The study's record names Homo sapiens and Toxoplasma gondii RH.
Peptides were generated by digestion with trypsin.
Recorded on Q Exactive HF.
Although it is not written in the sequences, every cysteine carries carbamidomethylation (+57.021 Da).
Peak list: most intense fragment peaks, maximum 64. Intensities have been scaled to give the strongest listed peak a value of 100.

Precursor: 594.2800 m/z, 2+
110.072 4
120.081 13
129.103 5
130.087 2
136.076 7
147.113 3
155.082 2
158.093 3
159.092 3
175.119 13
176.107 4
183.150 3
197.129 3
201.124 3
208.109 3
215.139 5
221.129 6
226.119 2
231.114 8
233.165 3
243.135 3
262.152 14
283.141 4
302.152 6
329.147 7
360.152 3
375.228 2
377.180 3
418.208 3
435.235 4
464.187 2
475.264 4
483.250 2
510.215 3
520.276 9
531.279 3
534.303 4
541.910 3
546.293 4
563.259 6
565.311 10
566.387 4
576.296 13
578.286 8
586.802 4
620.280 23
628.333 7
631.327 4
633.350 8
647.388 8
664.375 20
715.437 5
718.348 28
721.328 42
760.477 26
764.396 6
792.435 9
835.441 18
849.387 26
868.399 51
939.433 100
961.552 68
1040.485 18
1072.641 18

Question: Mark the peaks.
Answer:
m/z 120.081: imm(F)
m/z 158.093: y1-NH3
m/z 159.092: imm(W)
m/z 175.119: y1
m/z 221.129: a2
m/z 231.114: b2-H2O
m/z 262.152: y2
m/z 302.152: b3-H2O
m/z 360.152: y3-NH3
m/z 377.180: y3
m/z 563.259: y4
m/z 620.280: y5
m/z 721.328: y6
m/z 868.399: y7
m/z 939.433: y8
m/z 1040.485: y9

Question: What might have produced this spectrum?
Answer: FTAFTGWDSR
Estimated confidence: 99%

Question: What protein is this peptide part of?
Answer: Micronemal protein 15 (MIC15, Q1PA41, Toxoplasma gondii), residues 1616 to 1625.